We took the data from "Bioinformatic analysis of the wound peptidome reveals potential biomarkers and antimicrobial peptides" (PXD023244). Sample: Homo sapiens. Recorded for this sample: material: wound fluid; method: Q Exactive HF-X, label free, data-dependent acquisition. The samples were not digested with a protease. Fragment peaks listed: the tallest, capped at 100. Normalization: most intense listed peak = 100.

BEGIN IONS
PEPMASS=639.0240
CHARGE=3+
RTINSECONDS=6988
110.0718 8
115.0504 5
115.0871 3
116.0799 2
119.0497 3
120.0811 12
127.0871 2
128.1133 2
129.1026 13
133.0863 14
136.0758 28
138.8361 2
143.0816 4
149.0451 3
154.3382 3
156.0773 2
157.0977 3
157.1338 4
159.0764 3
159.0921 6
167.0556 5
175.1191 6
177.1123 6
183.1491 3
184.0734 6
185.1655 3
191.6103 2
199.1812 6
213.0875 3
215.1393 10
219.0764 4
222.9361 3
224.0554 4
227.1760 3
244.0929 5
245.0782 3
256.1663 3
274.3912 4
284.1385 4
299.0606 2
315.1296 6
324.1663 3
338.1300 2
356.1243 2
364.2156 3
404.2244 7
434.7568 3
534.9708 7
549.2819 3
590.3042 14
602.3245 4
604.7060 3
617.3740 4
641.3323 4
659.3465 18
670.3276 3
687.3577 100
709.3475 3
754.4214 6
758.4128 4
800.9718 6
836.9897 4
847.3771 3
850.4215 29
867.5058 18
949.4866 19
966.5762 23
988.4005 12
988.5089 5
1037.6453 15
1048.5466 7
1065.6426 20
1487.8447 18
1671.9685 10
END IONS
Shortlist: {"GGEALGRLLVVYPWTQR": "almost certain"}
Mods: none
Molecular formula: C88H139N25O23
Explained intensity: 61%
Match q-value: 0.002
Assigned peaks: 175.12 [y1], 404.22 [y3], 590.30 [y4], 687.36 [y5], 850.42 [y6], 949.49 [y7], 1487.84 [y12], 800.97 [y13(2+)], 1671.97 [y14], 115.05 [b2], 244.09 [b3], 315.13 [b4], 641.33 [b7], 754.42 [b8], 867.51 [b9], 966.58 [b10], 1065.64 [b11], 670.33 [y5-NH3], 1037.65 [a11], 199.18 [int(LL-CO)], 227.18 [int(LL)], 284.14 [int(PW)], 136.08 [imm. Y], 159.09 [imm. W]